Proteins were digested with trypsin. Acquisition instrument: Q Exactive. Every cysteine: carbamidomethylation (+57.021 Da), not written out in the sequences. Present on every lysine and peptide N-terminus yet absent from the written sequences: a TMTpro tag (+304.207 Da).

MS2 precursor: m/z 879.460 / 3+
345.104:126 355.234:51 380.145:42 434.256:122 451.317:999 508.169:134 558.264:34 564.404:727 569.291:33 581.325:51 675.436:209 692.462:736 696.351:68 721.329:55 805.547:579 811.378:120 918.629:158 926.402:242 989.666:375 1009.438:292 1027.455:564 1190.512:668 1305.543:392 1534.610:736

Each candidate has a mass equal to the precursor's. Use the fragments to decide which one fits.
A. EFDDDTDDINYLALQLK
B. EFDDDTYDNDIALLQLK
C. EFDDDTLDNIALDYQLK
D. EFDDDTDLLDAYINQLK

EFDDDTYDNDIALLQLK, choice B. Match counts for b and y ions: 11 for A, 15 for B, 9 for C and 9 for D.

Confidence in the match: 0.99
What each peak is:
451.317	y1+
564.404	y2+
692.462	y3+
805.547	y4+
918.629	y5+
989.666	y6+
434.256	b1+
581.325	b2+
696.351	b3+
811.378	b4+
926.402	b5+
1027.455	b6+
1190.512	b7+
1305.543	b8+
1534.610	b10+
675.436	y3-NH3+
1009.438	b6-H2O+
345.104	internal-DND
355.234	internal-LLQ
380.145	internal-DTY
508.169	internal-YDND